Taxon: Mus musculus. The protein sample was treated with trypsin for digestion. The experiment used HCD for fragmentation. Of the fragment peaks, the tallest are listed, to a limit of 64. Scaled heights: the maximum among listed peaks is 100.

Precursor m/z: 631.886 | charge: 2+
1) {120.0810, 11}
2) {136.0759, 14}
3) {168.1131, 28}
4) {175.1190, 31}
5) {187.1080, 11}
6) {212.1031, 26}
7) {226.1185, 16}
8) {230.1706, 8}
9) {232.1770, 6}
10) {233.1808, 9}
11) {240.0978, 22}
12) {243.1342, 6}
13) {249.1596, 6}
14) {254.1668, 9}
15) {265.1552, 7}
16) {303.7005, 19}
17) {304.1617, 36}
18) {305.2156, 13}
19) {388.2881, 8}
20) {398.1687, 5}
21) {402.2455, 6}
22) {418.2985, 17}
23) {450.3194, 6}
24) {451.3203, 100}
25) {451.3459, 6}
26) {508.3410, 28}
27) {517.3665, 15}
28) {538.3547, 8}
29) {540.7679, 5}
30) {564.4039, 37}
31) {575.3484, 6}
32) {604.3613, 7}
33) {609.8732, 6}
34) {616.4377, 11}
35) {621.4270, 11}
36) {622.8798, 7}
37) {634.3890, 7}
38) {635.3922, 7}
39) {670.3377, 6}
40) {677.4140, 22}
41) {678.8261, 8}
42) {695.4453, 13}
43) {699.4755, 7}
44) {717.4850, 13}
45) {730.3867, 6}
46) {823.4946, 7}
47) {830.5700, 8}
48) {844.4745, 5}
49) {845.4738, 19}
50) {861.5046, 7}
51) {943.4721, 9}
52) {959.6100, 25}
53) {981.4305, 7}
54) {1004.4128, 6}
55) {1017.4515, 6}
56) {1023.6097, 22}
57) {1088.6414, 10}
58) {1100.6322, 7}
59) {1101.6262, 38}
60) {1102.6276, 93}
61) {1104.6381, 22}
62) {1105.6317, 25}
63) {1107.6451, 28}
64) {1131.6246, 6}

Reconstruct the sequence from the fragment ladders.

The precursor sits at m/z 631.886 with charge 2+, so the neutral mass is 1261.757 Da.

Take water plus a proton (19.018) as the start and read the y series from the C-terminus:
y1 175.1190: +156.1012 = R
y2 304.1617: +129.0427 = E
y(n) 845.4738: +541.3121 = residues not identified by this step
Interval from the last y ion to the full peptide (MH+): 417.29 = L/I with the terminal +304.21

From a start of one proton (1.007), the b ions read from the N-terminal end:
b1 418.2985: +417.2912 = L/I with the terminal +304.21
b2 517.3665: +99.0680 = V
b3 616.4377: +99.0712 = V
b4 717.4850: +101.0473 = T
b5 830.5700: +113.0850 = L/I
b6 959.6100: +129.0400 = E
Remainder from the last b ion to MH+ minus water: 285.14 = possibly E + R, or V + W (order not shown)

Result: [+304.2071]-LVVTIEER, 1261.757 Da (calculated). The steps do not tell L from I, so the letters chosen there are not shown by the ladders.

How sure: near certain, 99%
Interpreted peaks: y2 = 304.1617; y1 = 175.1190; b6 = 959.6100; y7 = 845.4738; b1 = 418.2985; b2 = 517.3665; b4 = 717.4850; intact tag = 305.2156; b3 = 616.4377; b5 = 830.5700; prec-H2O²⁺ = 622.8798; b4-H2O = 699.4755